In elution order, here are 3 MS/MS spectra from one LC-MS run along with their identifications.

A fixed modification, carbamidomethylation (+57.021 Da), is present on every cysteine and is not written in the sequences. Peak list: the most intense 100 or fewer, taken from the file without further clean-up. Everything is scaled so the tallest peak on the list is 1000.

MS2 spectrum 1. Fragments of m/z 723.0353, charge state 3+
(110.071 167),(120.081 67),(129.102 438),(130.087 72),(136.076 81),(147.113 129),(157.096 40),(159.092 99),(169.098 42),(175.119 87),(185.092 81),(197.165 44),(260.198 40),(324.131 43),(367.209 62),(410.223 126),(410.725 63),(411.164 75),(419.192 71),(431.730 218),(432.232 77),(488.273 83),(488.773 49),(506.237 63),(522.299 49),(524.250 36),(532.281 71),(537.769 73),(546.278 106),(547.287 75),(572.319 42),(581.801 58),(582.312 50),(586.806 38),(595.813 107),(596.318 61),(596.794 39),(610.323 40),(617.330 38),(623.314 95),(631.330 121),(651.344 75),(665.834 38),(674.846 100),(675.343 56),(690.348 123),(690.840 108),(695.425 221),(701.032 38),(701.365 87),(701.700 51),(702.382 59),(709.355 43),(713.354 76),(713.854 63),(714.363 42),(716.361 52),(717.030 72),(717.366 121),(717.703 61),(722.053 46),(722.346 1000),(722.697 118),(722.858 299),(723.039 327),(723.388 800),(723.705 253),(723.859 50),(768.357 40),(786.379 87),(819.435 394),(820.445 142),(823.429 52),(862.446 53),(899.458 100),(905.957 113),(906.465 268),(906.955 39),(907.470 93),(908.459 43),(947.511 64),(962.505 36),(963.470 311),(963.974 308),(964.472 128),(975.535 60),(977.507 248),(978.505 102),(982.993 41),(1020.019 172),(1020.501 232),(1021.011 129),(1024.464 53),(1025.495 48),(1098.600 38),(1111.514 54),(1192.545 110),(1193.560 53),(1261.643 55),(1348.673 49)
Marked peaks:
y1 +K: 147.113
y9: 1024.464
y11 +PA: 1192.545
y11^2: 596.794
y14^2 +HEL: 786.379
b6^2: 367.209
b7 +E: 862.446
b7^2: 431.730
b8 +L: 975.535
b8^2: 488.273
b10^2 +PA: 572.319
y1-18: 129.102
y1-17: 130.087
y5-17: 532.281
prec-18^3: 717.030
prec-17^3: 717.366
prec^3: 723.039
immonium H: 110.071
immonium F: 120.081
immonium W: 159.092
b7^2 13C: 432.232
b8^2 13C: 488.773
prec-17^3 13C: 717.703
Hits:
  RTPLQHELPAWSDSPSAFK [secure]
Further peaks fit a co-eluting peptide: KIDSQRDFTVASPAEFVTR (3+, m/z 723.04): y1 175.119, y5 651.344, y7 819.435, y8 906.465, y9 977.507

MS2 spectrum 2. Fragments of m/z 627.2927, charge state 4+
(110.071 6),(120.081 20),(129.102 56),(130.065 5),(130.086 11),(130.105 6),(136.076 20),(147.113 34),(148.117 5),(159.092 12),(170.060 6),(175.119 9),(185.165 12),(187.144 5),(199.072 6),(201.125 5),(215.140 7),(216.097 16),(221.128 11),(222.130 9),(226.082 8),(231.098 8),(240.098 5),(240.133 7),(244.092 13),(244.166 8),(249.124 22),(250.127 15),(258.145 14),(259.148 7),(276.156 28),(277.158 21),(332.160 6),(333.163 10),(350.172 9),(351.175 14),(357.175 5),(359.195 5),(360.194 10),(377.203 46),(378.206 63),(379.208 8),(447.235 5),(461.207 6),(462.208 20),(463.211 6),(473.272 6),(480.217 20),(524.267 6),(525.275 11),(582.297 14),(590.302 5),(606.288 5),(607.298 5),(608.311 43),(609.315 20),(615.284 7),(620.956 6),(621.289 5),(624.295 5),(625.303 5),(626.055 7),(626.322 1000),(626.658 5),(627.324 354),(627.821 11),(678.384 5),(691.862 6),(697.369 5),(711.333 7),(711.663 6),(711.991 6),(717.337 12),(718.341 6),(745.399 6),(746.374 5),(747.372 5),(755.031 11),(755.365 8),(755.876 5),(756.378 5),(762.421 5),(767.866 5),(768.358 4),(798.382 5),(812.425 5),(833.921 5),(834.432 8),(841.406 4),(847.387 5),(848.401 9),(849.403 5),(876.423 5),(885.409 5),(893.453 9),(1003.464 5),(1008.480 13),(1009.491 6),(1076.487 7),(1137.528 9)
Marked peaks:
y1 +K: 147.113
y6: 762.421
y7 +M: 893.453
y7^2: 447.235
y8 +D: 1008.480
y9 +E: 1137.528
y17^3: 717.337
y18^3 +I: 755.031
b2 +NE: 244.092
b3 +I: 357.175
y1-18: 129.102
y1-17: 130.086
y6-17: 745.399
y7-17: 876.423
y10-18^2: 624.295
b2-18: 226.082
a2: 216.097
y1-18 13C: 130.105
y1 13C: 148.117
y18^3 13C: 755.365
y8 13C: 1009.491
Hits:
  NEIQNRLEEDQEDMNELMKK [probable]

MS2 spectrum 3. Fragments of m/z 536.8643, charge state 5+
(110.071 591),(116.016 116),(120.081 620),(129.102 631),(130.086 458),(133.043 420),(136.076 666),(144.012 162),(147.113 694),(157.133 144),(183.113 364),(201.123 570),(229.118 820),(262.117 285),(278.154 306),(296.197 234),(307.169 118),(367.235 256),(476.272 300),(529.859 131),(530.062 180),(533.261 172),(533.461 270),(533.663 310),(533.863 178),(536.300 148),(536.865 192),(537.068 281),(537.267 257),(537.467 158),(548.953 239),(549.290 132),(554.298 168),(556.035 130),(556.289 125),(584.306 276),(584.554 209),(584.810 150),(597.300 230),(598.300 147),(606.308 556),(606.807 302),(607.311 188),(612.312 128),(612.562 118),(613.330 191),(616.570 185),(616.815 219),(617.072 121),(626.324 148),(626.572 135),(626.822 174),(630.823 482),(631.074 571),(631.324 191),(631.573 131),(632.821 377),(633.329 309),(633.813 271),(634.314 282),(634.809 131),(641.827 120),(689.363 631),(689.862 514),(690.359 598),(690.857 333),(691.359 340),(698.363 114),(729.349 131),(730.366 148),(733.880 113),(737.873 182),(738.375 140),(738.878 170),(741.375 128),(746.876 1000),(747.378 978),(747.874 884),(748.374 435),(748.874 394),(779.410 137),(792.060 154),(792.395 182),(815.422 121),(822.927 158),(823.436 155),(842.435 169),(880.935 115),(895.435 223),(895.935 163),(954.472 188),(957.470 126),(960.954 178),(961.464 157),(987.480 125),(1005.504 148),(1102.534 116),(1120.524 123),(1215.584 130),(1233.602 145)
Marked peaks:
y1 +K: 147.113
y4 +TLD: 476.272
y5 +H: 613.330
y5^2: 307.169
y12^2: 737.873
y14^2 +GI: 822.927
y14^3: 548.953
b15^2: 895.435
b15^3: 597.300
b16^2 +M: 960.954
y1-18: 129.102
y1-17: 130.086
y12-17^2: 729.349
y18-17^2: 1102.534
a1: 133.043
prec-18^5: 533.261
prec-17^5: 533.461
prec^5: 536.865
immonium H: 110.071
immonium F: 120.081
immonium Y: 136.076
prec-17^5 13C: 533.663
prec-17^5 13C2: 533.863
prec^5 13C: 537.068
prec^5 13C2: 537.267
prec^5 13C3: 537.467
y14^3 13C: 549.290
y12^2 13C: 738.375
y12^2 13C2: 738.878
y14^2 13C: 823.436
b15^2 13C: 895.935
Hits:
  CGEIREQYGIQRVEAMFHTLDK [probable]

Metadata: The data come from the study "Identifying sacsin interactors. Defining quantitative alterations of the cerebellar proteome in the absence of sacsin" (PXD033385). Species in the dataset: Homo sapiens and Mus musculus. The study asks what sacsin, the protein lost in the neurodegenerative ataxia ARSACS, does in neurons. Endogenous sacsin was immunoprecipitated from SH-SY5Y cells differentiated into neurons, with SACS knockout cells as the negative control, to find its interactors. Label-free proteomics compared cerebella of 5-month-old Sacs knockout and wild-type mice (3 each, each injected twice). Sample details: strain: C57BL/6; material: cerebellum; genotype: Sacs knockout; extract: whole tissue lysate (8 M urea); method: Orbitrap Exploris 480. Enzyme used for proteolysis: trypsin. Fragmentation: HCD.